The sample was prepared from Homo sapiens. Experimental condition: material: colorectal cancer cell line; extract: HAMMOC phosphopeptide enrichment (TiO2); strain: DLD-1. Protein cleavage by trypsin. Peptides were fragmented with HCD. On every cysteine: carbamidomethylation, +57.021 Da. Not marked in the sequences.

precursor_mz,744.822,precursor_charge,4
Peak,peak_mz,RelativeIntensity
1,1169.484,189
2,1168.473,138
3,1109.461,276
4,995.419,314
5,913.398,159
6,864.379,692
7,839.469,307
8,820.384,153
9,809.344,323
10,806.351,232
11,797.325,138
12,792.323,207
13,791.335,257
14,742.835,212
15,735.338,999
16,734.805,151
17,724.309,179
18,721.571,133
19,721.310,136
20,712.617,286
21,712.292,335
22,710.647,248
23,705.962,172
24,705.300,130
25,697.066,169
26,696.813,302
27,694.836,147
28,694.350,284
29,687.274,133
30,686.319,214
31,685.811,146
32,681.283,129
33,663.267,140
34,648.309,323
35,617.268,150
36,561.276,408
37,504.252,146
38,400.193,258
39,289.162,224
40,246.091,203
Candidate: QSSYSQQPYNNQGQQQNMESSGSQGGR via the M+1 peak
Confidence in the match: highly likely, 90%
Close rivals: none
Molecular formula: C117H179N41O49S | Bonds covered: 10 of 26 | Protein: TATA-binding protein-associated factor 2N (TAF15, Q92804) | Precursor neutral mass: 2975.259 Da (M+1 peak) | Order not shown by the fragments: Q1-Q6, P8-Q16, S23-Q24, G25-R27
Fragment annotation:
- y3, 289.162
- y5, 504.252
- y6, 561.276
- y7, 648.309
- y8, 735.338
- y9, 864.379
- y10, 995.419
- y11, 1109.461
- b6, 681.283
- b7, 809.344
- y4-NH3, 400.193
- b6-H2O, 663.267
- b7-H2O, 791.335
- b7-NH3, 792.323
- int(NM), 246.091
- int(PYNNQ), 617.268